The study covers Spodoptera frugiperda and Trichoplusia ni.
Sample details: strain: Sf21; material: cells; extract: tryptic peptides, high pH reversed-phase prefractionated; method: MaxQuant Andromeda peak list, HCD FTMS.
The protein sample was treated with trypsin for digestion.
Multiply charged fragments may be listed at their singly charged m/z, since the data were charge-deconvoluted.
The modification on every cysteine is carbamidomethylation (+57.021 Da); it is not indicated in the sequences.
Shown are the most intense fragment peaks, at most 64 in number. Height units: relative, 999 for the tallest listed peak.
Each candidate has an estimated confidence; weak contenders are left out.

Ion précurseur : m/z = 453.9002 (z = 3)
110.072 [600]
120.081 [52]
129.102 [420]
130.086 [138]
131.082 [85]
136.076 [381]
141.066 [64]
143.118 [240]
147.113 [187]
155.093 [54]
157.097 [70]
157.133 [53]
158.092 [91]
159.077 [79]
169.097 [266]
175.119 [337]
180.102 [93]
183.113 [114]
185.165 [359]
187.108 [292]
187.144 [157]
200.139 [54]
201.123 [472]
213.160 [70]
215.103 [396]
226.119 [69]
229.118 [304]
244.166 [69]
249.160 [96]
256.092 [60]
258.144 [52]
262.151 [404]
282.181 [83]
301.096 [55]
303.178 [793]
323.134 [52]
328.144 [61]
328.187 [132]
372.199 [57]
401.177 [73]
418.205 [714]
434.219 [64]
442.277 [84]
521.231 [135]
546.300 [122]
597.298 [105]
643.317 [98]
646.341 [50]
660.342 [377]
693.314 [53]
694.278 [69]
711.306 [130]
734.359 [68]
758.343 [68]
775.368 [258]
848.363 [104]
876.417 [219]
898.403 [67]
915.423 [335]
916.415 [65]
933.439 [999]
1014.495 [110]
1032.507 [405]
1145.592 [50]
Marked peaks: {"175.12": "y1 +R", "303.18": "y3 +GA", "418.21": "y4 +N[Deamidated]", "546.30": "y5 +K", "660.34": "y6 +N", "775.37": "y7 +D", "876.42": "y8 +T", "933.44": "y9 +G", "1032.51": "y10 +V", "1145.59": "y11 +L", "215.10": "b2 +VD", "328.19": "b3 +L", "158.09": "y1-NH3", "401.18": "y4-NH3", "643.32": "y6-NH3", "758.34": "y7-NH3", "915.42": "y9-H2O", "916.42": "y9-NH3", "1014.50": "y10-H2O", "187.11": "a2", "129.10": "VG-CO internal", "131.08": "GT-CO internal", "141.07": "GT-H2O internal", "157.10": "VG internal", "159.08": "GT internal", "185.17": "LV-CO internal", "201.12": "DL-CO internal", "213.16": "LV internal", "229.12": "DL internal", "258.14": "VGT internal"}
Candidate: VDLVGTDNKN[Deamidated]GAR
Probability correct: 99%
Not ruled out: nothing close
Modifications: deamidation on N10
Calculated mass: 1358.6790 Da
Error: -0.2 ppm
Explained intensity: 65%
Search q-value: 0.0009
Source protein: Ras-related protein Rab-39B (LOC118276380, A0A2H1W9A5)
Residues: 126-138
Residues the ladder does not order: V1-D2, G11-A12